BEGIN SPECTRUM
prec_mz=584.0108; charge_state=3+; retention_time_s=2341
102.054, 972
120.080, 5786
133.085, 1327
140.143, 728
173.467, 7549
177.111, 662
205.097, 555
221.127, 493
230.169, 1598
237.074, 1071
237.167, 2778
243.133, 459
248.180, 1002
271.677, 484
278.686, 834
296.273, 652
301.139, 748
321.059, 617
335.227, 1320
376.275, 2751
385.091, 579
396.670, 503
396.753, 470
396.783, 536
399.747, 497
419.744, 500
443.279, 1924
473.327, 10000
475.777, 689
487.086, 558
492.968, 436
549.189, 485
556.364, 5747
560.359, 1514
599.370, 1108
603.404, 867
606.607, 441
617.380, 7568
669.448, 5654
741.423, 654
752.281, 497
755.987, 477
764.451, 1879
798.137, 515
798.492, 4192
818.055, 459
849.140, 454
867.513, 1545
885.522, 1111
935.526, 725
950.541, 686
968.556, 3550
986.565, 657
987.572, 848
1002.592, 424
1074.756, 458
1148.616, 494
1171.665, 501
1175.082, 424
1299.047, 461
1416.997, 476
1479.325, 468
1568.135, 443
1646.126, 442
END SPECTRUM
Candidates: {"[TMT6plex]-NVLIESTFGSPK[TMT6plex]": "99%"}
Elemental formula: C74[13C]8H134N16[15N]2O23 | Calculated mass: 1749.0078 Da | Explained intensity: 65% | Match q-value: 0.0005 | From protein: Mitochondrial heat shock protein 60-like protein (CTHT_0006080, G0RYB3) | Location: 63-74 | Observed mass: 1749.011 Da
Annotation: {"102.054": "imm(E)", "120.080": "imm(F)", "205.097": "internal FG", "230.169": "tag ion", "237.167": "y2++", "243.133": "internal IE", "271.677": "y3-H2O++", "376.275": "y1", "443.279": "b2", "473.327": "y2", "556.364": "b3", "560.359": "y3", "599.370": "y4-H2O", "617.380": "y4", "669.448": "b4", "764.451": "y5", "798.492": "b5", "867.513": "b6-H2O", "885.522": "b6", "968.556": "b7-H2O", "986.565": "b7"}

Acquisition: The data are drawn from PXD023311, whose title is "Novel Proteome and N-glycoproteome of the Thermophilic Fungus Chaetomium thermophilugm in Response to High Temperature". Derived from Thermochaetoides thermophila. Conditions of this sample: strain: CGMCC 3.17990; material: mycelium; medium: CCM medium; time: 3 days growth; temperature: 30, 50 and 55 °C mixed in one TMT set; fraction: 16. Proteins were cut into peptides with trypsin. Mass spectrometer: Q Exactive Plus. Fragmentation method: HCD.